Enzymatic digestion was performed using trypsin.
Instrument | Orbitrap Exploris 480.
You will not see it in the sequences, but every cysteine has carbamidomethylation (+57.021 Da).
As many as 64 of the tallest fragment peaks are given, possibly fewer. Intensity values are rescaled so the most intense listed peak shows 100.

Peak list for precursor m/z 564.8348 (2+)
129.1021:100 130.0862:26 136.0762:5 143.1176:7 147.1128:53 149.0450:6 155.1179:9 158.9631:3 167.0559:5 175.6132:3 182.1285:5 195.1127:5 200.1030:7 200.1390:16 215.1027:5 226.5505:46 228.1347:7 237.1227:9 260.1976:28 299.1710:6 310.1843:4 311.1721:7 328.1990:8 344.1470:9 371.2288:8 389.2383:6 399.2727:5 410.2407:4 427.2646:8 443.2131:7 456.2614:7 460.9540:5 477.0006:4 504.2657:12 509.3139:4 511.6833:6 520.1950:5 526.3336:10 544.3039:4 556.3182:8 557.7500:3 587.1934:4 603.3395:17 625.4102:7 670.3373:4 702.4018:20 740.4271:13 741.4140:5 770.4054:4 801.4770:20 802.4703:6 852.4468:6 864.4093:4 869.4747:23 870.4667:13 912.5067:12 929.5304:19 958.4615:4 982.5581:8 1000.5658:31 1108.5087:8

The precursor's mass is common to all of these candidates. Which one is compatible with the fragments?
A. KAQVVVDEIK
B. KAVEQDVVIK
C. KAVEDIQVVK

Chosen: A (KAQVVVDEIK).

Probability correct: 99%
Annotation: 129.1021: y1-H2O | 147.1128: y1 | 1000.5658: y9 | 260.1976: y2 | 130.0862: y1-NH3 | 869.4747: b8 | 702.4018: y6 | 801.4770: y7 | 929.5304: y8 | 603.3395: y5 | 200.1390: b2 | 740.4271: b7 | 504.2657: y4 | 912.5067: y8-NH3 | 526.3336: b5 | 344.1470: int. VDE | 556.3182: prec-NH3++ | 328.1990: b3 | 371.2288: y3-H2O | 427.2646: b4 | 982.5581: b9 | 443.2131: int. VVDE | 200.1030: int. AQ | 228.1347: int. QV | 311.1721: b3-NH3 | 456.2614: y8-H2O++ | 625.4102: b6 | 852.4468: b8-NH3 | 389.2383: y3 | 299.1710: int. AQV | 399.2727: a4 | 182.1285: b2-H2O | 215.1027: int. VD | 310.1843: b3-H2O | 410.2407: b4-NH3 | 509.3139: b5-NH3